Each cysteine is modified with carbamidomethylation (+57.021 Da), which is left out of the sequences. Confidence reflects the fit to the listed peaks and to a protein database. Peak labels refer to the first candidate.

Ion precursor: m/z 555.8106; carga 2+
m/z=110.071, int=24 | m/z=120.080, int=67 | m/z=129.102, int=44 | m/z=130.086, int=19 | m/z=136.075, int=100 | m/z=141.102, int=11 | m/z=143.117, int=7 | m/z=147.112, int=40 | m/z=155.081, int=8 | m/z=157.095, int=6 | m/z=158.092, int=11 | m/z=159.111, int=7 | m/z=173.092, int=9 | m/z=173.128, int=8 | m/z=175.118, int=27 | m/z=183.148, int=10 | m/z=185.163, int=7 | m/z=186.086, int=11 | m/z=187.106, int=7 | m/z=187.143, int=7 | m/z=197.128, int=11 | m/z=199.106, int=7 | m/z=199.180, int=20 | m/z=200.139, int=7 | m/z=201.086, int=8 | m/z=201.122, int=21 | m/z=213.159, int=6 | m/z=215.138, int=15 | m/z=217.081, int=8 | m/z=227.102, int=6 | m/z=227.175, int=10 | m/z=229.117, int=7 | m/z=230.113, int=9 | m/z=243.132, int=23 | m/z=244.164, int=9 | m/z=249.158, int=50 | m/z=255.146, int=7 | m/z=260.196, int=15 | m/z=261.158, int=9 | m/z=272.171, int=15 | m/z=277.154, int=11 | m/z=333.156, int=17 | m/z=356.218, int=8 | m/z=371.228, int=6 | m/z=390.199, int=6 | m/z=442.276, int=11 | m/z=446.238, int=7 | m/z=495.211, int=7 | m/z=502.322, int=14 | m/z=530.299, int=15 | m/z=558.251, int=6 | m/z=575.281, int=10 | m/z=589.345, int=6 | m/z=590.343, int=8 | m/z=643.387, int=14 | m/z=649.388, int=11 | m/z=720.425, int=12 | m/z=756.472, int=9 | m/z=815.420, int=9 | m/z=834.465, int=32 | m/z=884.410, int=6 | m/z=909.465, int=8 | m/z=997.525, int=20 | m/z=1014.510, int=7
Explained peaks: y1+ +K (147.112) | y2+ +I (260.196) | y4+ +LE (502.322) | y5+ +F (649.388) | y6+ +A (720.425) | y7+ +N (834.465) | y8+ +Y (997.525) | b2+ +IY (277.154) | y1-H2O+ (129.102) | y1-NH3+ (130.086) | y3-H2O+ (371.228) | a2+ (249.158) | int. NA-CO (158.092) | int. NA (186.086) | int. LE-CO (215.138) | int. LE (243.132) | int. FL (261.158) | int. NAF (333.156) | int. LEI (356.218) | int. FLE (390.199) | int. NAFL (446.238) | immonium F (120.080) | immonium Y (136.075)
Sequences that fit:
  IYNAFLEIK (very strong)
Precursor error: -4.9 ppm | Cleavages seen: 7 of 8 | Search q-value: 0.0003 | Order not fixed by the main ion series: L6-E7

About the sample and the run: Proteolytic enzyme: trypsin. The instrument was Orbitrap Exploris 480, and the fragmentation method was HCD.